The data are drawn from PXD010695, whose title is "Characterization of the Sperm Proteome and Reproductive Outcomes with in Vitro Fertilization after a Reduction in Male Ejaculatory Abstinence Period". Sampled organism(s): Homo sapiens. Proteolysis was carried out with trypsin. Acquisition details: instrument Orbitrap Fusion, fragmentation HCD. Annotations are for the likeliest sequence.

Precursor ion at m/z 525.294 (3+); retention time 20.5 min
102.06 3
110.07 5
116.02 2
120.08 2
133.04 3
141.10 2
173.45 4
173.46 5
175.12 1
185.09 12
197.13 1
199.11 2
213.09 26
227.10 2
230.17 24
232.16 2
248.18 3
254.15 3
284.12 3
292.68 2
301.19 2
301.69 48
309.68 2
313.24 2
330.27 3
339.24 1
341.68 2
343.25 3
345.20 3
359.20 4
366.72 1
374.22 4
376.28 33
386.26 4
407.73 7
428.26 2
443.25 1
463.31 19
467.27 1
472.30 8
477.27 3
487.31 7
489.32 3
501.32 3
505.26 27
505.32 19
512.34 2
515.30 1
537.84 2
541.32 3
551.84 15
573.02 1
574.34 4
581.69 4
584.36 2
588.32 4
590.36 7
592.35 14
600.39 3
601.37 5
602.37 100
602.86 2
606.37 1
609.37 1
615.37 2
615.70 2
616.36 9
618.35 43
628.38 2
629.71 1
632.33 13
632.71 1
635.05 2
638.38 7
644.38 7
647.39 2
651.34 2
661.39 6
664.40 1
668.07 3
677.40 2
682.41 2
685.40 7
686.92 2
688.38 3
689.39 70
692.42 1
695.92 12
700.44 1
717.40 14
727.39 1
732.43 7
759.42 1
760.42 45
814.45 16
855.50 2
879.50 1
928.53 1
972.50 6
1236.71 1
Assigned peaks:
m/z 376.28: y1 +K(+229.16)
m/z 505.32: y2 +E
m/z 602.37: y3 +P
m/z 301.69: y3^2
m/z 717.40: y4 +D
m/z 359.20: y4^2
m/z 814.45: y5 +P
m/z 407.73: y5^2
m/z 443.25: y6^2 +A
m/z 374.22: b2 +(+229.16)-GS
m/z 505.26: b3 +M
m/z 618.35: b4 +I
m/z 689.39: b5 +A
m/z 760.42: b6 +A
m/z 972.50: b8 +PD
m/z 487.31: y2-H2O
m/z 584.36: y3-H2O
m/z 292.68: y3-H2O^2
m/z 477.27: a3
m/z 590.36: a4
m/z 661.39: a5
m/z 732.43: a6
m/z 185.09: internal PD-CO
m/z 199.11: internal PE-CO
m/z 213.09: internal PD
m/z 227.10: internal PE
m/z 284.12: internal APD
m/z 102.06: imm E
m/z 230.17: cleaved tag
Best candidate: (+229.16)-GSMIAAPDPEK(+229.16)
Confidence: 0.99
Modified residues: a TMT 6/10/11-plex tag on the N-terminus and a TMT 6/10/11-plex tag on K11
Chemical formula: C63[13C]8H118N14[15N]2O21S
Calculated monoisotopic mass: 1572.8587 Da
Matched intensity: 69%
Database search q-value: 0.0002
From protein: Alpha-mannosidase 2C1 (MAN2C1, Q9NTJ4)
Protein positions: 159-169
Species: Homo sapiens
Measured neutral mass: 1572.860 Da
Residues whose order the peaks leave open: G1-S2